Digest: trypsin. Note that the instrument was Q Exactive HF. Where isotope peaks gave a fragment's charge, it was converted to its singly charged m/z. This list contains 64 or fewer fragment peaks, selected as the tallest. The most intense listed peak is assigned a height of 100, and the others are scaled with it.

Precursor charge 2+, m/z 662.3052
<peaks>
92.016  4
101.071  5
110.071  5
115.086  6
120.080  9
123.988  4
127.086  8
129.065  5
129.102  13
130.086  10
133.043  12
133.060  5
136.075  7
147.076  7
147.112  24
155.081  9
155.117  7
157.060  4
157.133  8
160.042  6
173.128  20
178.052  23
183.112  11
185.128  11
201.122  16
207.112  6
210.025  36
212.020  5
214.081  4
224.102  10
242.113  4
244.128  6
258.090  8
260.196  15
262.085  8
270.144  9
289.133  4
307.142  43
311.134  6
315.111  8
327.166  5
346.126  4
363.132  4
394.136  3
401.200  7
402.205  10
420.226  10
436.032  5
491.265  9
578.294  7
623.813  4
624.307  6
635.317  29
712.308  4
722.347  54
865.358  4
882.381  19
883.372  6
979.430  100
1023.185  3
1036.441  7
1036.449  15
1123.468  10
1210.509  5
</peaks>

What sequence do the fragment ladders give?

Precursor m/z 662.3052, charge 2+, neutral mass 1322.596 Da.

y series, C-terminal end first, starting from the mass of water plus a proton (19.018):
y1 147.112: +128.094 = K
y2 307.142: +160.030 = C(+57.02)
y3 420.226: +113.084 = L/I
y4 491.265: +71.039 = A
y5 578.294: +87.029 = S
y6 635.317: +57.023 = G
y7 722.347: +87.030 = S
y8 882.381: +160.034 = C(+57.02)
y9 979.430: +97.049 = P
y10 1036.449: +57.019 = G
y12 1210.509: +174.060 = a gap consistent with S + S
From the last y ion up to MH+: 113.09 = L/I

Reading, N- to C-terminus: L{174.060}GPC(+57.02)SGSALC(+57.02)K (unresolved stretches are given as masses). L stands for leucine or isoleucine, which have the same mass.

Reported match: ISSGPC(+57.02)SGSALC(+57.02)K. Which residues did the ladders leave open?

SS accounts for the 174.060 gap (calc. 174.064).
The peptide's calculated mass is 1322.596 Da.

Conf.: 99%
Peak assignments: internal GP-CO at 127.086, y1-H2O at 129.102, y1-NH3 at 130.086, immonium C(cam) at 133.043, y1 at 147.112, internal GP at 155.081, internal AL-CO at 157.133, a2 at 173.128, b2-H2O at 183.112, internal AL at 185.128, b2 at 201.122, internal SGP-H2O at 224.102, internal SGP at 242.113, internal PC(+57.02) at 258.090, b3-H2O at 270.144, y2-H2O at 289.133, y2 at 307.142, internal GPC(+57.02) at 315.111, b4-H2O at 327.166, y3 at 420.226, y4 at 491.265, y5 at 578.294, y6 at 635.317, y7 at 722.347, y8-NH3 at 865.358, y8 at 882.381, y9 at 979.430, y10 at 1036.449, y12 at 1210.509